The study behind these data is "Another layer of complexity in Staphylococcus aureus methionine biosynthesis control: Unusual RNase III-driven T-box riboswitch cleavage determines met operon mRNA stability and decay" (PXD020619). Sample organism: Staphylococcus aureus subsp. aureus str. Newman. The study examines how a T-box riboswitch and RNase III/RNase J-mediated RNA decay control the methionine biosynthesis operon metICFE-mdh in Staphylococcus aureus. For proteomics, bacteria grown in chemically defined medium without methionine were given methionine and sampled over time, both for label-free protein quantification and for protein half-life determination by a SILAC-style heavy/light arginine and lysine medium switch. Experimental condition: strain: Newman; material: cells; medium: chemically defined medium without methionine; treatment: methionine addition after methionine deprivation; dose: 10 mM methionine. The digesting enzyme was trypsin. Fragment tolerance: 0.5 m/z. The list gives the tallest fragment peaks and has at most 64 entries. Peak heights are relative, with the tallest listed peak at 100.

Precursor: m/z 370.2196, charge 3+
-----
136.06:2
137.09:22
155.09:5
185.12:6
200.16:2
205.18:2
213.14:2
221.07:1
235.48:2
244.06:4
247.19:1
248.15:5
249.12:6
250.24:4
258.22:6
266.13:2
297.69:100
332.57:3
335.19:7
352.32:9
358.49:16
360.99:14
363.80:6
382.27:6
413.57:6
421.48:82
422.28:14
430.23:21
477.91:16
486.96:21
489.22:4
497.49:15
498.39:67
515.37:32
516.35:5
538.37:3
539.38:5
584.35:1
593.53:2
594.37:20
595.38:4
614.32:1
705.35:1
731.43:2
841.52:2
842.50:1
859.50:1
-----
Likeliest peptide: IK[Label:13C(6)15N(2)]QHPDVQK[Label:13C(6)15N(2)] - 99%
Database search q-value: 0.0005
Organism: Staphylococcus aureus
Observed mass: 1107.637 Da
Order taken from the database: P5-D6, V7-Q8
Peak identities:
-----
136.06:2 [unassigned]
137.09:22 [y1-H2O]
155.09:5 [y1]
185.12:6 [unassigned]
200.16:2 [unassigned]
205.18:2 [unassigned]
213.14:2 [unassigned]
221.07:1 [unassigned]
235.48:2 [unassigned]
244.06:4 [unassigned]
247.19:1 [unassigned]
248.15:5 [unassigned]
249.12:6 [unassigned]
250.24:4 [unassigned]
258.22:6 [b4²⁺]
266.13:2 [y2-NH3]
297.69:100 [y5²⁺]
332.57:3 [y8³⁺]
335.19:7 [unassigned]
352.32:9 [unassigned]
358.49:16 [unassigned]
360.99:14 [unassigned]
363.80:6 [unassigned]
382.27:6 [y3]
413.57:6 [unassigned]
421.48:82 [y7-H2O²⁺]
422.28:14 [unassigned]
430.23:21 [y7²⁺]
477.91:16 [b8²⁺]
486.96:21 [unassigned]
489.22:4 [unassigned]
497.49:15 [unassigned]
498.39:67 [y8²⁺]
515.37:32 [b4]
516.35:5 [b4 M+1]
538.37:3 [unassigned]
539.38:5 [unassigned]
584.35:1 [unassigned]
593.53:2 [unassigned]
594.37:20 [y5]
595.38:4 [unassigned]
614.32:1 [unassigned]
705.35:1 [unassigned]
731.43:2 [y6]
841.52:2 [unassigned]
842.50:1 [unassigned]
859.50:1 [y7]
-----